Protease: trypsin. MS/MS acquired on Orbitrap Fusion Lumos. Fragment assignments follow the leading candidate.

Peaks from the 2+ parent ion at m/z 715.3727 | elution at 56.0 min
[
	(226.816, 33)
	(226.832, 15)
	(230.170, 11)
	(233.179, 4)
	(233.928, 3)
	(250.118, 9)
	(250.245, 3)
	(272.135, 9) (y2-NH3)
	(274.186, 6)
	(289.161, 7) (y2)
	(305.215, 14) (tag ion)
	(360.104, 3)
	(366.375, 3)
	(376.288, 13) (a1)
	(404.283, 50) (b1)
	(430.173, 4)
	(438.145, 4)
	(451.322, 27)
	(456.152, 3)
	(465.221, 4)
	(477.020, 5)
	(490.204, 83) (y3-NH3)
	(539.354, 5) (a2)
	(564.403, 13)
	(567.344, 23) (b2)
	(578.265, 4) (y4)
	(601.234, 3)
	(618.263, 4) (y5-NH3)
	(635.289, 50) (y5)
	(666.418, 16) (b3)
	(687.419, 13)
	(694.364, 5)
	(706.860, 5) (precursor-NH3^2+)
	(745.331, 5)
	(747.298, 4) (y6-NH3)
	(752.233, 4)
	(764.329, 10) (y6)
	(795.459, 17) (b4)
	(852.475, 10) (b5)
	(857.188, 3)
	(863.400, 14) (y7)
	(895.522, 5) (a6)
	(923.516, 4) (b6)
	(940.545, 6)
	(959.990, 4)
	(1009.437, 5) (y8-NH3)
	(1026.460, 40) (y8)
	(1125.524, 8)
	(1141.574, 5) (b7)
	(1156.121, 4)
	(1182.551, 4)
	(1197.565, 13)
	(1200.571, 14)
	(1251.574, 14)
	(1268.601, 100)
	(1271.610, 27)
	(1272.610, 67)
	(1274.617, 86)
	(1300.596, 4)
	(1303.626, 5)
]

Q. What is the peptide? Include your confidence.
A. [TMTpro]-VYVEGAW[Dioxidation]NR [0.90]

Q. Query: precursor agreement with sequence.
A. Since the calculated m/z is 715.3734, the error works out to -1.0 ppm.

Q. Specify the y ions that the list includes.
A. y2, y4, y5, y6, y7 and y8.

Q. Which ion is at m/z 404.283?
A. m/z 404.283 is identified as b1, representing the first residue (V), charge 1+.